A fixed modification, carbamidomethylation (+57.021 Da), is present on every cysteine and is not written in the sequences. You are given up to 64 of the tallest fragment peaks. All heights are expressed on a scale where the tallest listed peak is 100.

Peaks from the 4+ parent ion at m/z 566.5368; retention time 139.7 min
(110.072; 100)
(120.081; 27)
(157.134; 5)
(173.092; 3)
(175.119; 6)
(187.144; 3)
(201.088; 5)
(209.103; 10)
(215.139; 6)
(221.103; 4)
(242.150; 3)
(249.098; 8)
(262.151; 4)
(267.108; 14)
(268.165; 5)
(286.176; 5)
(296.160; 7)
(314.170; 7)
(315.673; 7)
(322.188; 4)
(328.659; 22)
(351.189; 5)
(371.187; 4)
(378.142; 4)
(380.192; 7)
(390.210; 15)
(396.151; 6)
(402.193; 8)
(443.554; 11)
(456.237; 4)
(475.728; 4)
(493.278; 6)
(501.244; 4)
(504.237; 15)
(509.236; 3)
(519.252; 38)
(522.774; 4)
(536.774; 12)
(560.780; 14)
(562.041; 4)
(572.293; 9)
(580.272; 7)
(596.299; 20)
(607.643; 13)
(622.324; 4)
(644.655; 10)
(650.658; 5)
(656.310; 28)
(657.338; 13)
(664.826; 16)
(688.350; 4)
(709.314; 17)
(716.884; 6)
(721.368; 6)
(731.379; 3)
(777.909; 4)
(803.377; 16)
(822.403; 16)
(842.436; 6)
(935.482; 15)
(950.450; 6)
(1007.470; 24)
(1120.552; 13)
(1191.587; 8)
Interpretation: (+27.99)-ATIEHEILHALGFFHEQSR (confidence 0.85); other (confidence 0.15)
Modifications: formylation on the N-terminus; Chemical formula: C102H151N29O30; Monoisotopic mass: 2262.1182 Da; Intensity explained: 89%; Cleavages seen: 17 of 18; Source protein: Meprin A subunit alpha (Mep1a, P28825); Species: Mus musculus; Precursor neutral mass: 2262.118 Da; Residues the ladder does not order: A1-T2
Marked peaks: 175.12 -> y(1), 262.15 -> y(2), 390.21 -> y(3), 519.25 -> y(4), 656.31 -> y(5), 328.66 -> y(5)++, 803.38 -> y(6), 402.19 -> y(6)++, 950.45 -> y(7), 475.73 -> y(7)++, 1007.47 -> y(8), 504.24 -> y(8)++, 1120.55 -> y(9), 560.78 -> y(9)++, 1191.59 -> y(10), 596.30 -> y(10)++, 664.83 -> y(11)++, 443.55 -> y(11)+++, 721.37 -> y(12)++, 777.91 -> y(13)++, 842.44 -> y(14)++, 607.64 -> y(15)+++, 650.66 -> y(16)+++, 688.35 -> y(17)+++, 201.09 -> b(2), 314.17 -> b(3), 580.27 -> b(5), 709.31 -> b(6), 822.40 -> b(7), 935.48 -> b(8), 536.77 -> b(9)++, 572.29 -> b(10)++, 501.24 -> y(4)-H2O, 296.16 -> b(3)-H2O, 173.09 -> a(2), 286.18 -> a(3), 187.14 -> TI-CO internal, 209.10 -> HA internal, 215.14 -> TI internal, 242.15 -> ALG internal, 249.10 -> EH-H2O internal, 267.11 -> EH internal, 322.19 -> LHA internal, 378.14 -> EHE-H2O internal, 380.19 -> IEH internal, 396.15 -> EHE internal, 493.28 -> HEIL internal, 509.24 -> IEHE internal, 110.07 -> imm. H, 120.08 -> imm. F

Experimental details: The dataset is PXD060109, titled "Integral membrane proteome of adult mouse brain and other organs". The sample was sourced from Mus musculus. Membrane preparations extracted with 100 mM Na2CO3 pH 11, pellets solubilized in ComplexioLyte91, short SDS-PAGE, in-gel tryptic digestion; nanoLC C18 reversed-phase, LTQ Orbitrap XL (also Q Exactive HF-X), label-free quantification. Experimental condition: genotype: wild type; material: kidney; extract: integral membrane fraction (carbonate-extracted); time: adult. Protein cleavage by trypsin.